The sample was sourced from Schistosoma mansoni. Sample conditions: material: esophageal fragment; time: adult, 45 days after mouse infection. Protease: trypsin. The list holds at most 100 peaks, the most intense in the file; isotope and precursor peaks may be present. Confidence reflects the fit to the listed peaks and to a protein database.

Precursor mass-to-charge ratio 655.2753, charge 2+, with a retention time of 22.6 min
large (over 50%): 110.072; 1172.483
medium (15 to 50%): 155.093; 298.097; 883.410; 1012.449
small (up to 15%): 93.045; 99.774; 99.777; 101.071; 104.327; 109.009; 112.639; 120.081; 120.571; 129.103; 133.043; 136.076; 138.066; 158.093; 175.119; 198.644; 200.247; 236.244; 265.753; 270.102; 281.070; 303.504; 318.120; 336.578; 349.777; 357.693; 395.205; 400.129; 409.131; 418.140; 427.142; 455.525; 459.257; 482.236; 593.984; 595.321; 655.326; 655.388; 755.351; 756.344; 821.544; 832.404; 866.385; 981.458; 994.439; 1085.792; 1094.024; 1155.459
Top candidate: HC[+57.0215]EQC[+57.0215]LSGYR (confidence 0.99)
Modified residues: carbamidomethylation on C2 and carbamidomethylation on C5; Monoisotopic mass: 1308.5339 Da; Precursor mass error: +1.6 ppm; Intensity explained: 77%; Backbone bonds with an ion: 8 of 9; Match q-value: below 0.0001; Protein: Putative laminin gamma-1 chain (A0A3Q0KS26); Protein's organism: Schistosoma mansoni; Neutral mass: 1308.536 Da; Residues the ladder does not order: G8-Y9
Ion assignments: 110.072 immonium H; 1172.483 y9; 1012.449 y8; 883.410 y7; 298.097 b2; 755.351 y6; 175.119 y1; 595.321 y5; 482.236 y4; 866.385 y7-NH3; 1155.459 y9-NH3; 994.439 y8-H2O; 133.043 immonium C(cam); 158.093 y1-NH3; 409.131 b3-H2O; 400.129 int C[+57.0215]EQ-H2O; 418.140 int C[+57.0215]EQ; 427.142 b3; 270.102 a2; 101.071 immonium Q; 395.205 y3; 136.076 immonium Y